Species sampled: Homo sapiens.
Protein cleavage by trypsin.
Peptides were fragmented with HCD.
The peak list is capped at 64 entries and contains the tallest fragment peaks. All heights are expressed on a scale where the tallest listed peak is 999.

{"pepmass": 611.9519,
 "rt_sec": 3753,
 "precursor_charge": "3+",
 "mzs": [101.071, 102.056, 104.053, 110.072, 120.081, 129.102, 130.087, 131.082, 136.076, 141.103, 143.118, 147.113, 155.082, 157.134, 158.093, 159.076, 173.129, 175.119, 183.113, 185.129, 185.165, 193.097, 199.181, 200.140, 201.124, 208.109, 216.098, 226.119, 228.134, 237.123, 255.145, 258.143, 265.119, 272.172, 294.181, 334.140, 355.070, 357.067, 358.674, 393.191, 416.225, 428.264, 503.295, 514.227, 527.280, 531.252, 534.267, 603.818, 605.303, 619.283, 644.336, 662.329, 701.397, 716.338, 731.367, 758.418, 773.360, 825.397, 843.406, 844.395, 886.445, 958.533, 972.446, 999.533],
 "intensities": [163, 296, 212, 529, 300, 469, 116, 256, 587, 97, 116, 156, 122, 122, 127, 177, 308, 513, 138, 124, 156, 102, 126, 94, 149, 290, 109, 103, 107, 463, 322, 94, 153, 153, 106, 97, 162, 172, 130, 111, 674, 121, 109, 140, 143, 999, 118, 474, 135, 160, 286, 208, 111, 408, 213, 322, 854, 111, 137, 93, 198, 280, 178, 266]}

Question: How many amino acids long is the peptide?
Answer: Residue count: 17.

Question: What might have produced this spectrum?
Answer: EALHTAGYEMSLN[Deamidated]GSPR [0.99]

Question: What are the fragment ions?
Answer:
  102.056 a1
  104.053 imm. M
  110.072 imm. H
  136.076 imm. Y
  157.134 internal-AL-CO
  158.093 y1-NH3
  173.129 internal-SL-CO
  175.119 y1
  183.113 internal-SL-H2O
  185.129 internal-AL
  201.124 internal-SL
  226.119 b4²⁺
  255.145 y2-NH3
  272.172 y2
  416.225 y4
  514.227 y5-NH3
  531.252 y5
  534.267 b5-H2O
  605.303 b6-H2O
  644.336 y6
  662.329 b7-H2O
  731.367 y7
  825.397 b8-H2O
  843.406 b8
  844.395 y8-H2O
  972.446 b9

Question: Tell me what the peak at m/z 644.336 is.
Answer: The peak at m/z 644.336 is the ion y6, which here means the last 6 residues (LNGSPR), charge 1+.

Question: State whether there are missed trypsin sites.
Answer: None present.

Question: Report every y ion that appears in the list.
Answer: y1, y2, y4, y5, y6 and y7.